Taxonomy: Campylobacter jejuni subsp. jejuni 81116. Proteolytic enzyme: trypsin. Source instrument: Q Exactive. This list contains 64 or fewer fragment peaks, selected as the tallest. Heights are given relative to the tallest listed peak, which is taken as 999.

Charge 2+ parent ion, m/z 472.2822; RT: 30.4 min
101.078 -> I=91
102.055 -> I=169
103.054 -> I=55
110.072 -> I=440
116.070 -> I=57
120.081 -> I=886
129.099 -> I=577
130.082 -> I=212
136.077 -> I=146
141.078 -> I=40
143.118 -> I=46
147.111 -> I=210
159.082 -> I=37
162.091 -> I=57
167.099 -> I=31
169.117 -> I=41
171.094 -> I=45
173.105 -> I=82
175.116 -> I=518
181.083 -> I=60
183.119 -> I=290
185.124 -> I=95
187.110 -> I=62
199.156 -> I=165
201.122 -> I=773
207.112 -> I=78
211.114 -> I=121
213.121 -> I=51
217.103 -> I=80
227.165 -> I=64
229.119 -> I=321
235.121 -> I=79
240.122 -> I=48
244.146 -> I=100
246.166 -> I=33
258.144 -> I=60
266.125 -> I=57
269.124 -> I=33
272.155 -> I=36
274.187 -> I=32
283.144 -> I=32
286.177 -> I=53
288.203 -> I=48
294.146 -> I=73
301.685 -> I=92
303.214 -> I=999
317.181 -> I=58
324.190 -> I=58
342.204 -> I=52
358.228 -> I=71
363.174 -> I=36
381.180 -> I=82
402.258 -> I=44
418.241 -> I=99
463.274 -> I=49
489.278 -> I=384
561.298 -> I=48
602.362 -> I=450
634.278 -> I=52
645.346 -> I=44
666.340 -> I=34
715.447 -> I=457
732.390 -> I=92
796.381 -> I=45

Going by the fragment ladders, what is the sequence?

The neutral mass of the precursor (m/z 472.2822, 2+) is 942.550 Da.

y ladder from the C-terminus, baseline water + proton = 19.018:
y1 175.116: +156.098 = R
y2 303.214: +128.098 = K
y3 418.241: +115.027 = D
y4 489.278: +71.037 = A
y5 602.362: +113.084 = L/I
y6 715.447: +113.085 = L/I
MH+ - last y ion: 228.11 = a gap consistent with D + L/I, or E + V, or M + P

b series | from N-terminus | start H+ (1.007):
b2 229.119: +228.112 = a gap consistent with D + L/I, or E + V, or M + P
b3 342.204: +113.085 = L/I

Putting the steps together: [228.112 Da]LLADKR. This is not a full sequence. L = Leu or Ile.

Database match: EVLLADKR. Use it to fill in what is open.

228.112 Da is EV, whose residues add up to 228.111.
Its calculated mass is 942.550 Da, and the precursor gives 942.550.

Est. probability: 99%
Ions assigned:
  175.116 y1
  303.214 y2
  418.241 y3
  489.278 y4
  602.362 y5
  301.685 y5++
  715.447 y6
  358.228 y6++
  229.119 b2
  342.204 b3
  324.190 b3-H2O
  102.055 a1
  201.122 a2
  463.274 p-H2O++